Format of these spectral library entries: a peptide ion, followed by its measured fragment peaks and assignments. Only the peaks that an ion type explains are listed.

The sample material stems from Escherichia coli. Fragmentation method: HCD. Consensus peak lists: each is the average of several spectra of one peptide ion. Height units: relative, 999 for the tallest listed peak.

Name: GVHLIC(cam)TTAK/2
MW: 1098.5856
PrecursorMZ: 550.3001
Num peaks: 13
110.072 686 H immonium
129.102 999 a2
130.086 173 y1-NH3
147.113 235 y1
200.140 146 y2-H2O
201.123 70 y2-NH3
218.150 58 y2
276.145 92 b3-H2O
294.156 185 b3
472.254 205 y8++
580.275 63 y5
693.360 160 y6
806.447 114 y7
Reliability: 99%

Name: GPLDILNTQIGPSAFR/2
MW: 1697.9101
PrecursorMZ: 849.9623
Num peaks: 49
120.081 200 F immonium
127.087 927 a2
155.081 999 b2
158.092 109 y1-NH3
175.119 451 y1
183.149 343 int(PL-CO)
191.117 71 int(AF-CO)
211.144 169 int(PL)
214.155 70 int(QI-CO)
216.099 71 int(NT)
219.113 146 int(AF)
224.103 142 int(GPS-H2O)
228.134 117 int(LN)
230.113 80 int(TQ)
238.118 73 int(PSA-H2O)
240.170 158 a3
242.113 108 int(GPS)
242.150 193 int(QI)
250.155 193 b3-H2O
256.129 78 int(PSA)
268.165 362 b3
305.160 116 y2-NH3
322.187 151 y2
326.171 737 int(PLD)
344.157 71 int(NTQ)
355.197 154 a4
365.181 175 b4-H2O
383.192 957 b4
393.222 97 y3
468.282 347 a5
478.267 158 b5-H2O
496.276 254 b5
560.283 110 y5-NH3
577.309 284 y5
617.303 268 y6-NH3
634.330 905 y6
747.413 418 y7
858.447 97 y8-NH3
875.473 310 y8
976.520 513 y9
1072.551 94 y10-H2O
1073.539 207 y10-NH3
1090.563 863 y10
1185.637 73 y11-H2O
1186.625 140 y11-NH3
1203.647 879 y11
1316.731 278 y12
1431.759 265 y13
1544.839 81 y14
Reliability: 99%